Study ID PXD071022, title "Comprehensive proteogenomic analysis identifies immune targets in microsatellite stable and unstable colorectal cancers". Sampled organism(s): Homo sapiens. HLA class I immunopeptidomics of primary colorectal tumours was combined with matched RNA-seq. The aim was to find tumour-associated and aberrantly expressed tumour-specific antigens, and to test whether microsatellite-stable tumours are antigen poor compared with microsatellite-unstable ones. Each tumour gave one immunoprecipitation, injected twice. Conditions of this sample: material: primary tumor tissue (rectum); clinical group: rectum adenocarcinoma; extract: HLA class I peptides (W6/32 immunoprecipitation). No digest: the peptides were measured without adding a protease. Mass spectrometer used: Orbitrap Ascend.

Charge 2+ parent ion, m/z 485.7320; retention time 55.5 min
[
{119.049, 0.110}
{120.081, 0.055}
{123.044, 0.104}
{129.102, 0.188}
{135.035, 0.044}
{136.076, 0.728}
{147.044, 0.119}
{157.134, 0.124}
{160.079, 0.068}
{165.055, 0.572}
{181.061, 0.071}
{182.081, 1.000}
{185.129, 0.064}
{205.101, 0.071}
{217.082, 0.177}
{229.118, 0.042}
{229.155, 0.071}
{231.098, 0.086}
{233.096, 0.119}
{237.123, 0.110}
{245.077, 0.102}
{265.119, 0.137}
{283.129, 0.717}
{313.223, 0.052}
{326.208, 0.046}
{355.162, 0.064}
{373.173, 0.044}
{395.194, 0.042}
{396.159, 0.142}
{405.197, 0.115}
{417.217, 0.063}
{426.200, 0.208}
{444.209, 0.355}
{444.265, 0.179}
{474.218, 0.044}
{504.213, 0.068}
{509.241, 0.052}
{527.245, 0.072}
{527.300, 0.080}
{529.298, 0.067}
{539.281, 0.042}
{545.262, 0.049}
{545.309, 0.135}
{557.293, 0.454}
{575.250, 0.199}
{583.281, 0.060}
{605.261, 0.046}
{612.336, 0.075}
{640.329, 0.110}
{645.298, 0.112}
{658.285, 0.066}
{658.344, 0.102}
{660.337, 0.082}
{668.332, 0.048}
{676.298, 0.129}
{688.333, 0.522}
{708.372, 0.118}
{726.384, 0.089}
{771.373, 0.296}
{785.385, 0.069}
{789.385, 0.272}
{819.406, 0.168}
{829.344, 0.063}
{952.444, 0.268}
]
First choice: DEKAIMTY, probability 99%
Modifications: none | Elemental formula: C42H67N9O15S | Precursor error: +1.8 ppm | Backbone bonds with an ion: 6 of 7 | Measured neutral mass: 969.449 Da | Residues the ladder does not order: D1-E2
Peak labels: 182.081 is y1, 136.076 is imm Y, 283.129 is y2, 688.333 is b6, 557.293 is b5, 444.209 is b4, 771.373 is b7-H2O, 789.385 is b7, 426.200 is b4-H2O, 444.265 is internal-KAIM, 217.082 is a2, 396.159 is y3-H2O, 265.119 is y2-H2O, 157.134 is internal-AI-CO, 233.096 is internal-MT, 708.372 is y6-H2O, 245.077 is b2, 726.384 is y6, 660.337 is a6, 205.101 is internal-MT-CO, 529.298 is a5, 355.162 is b3-H2O, 185.129 is internal-AI, 417.217 is internal-AIMT, 313.223 is internal-KAI, 509.241 is y4-H2O, 373.173 is b3, 539.281 is b5-H2O, 395.194 is b7^2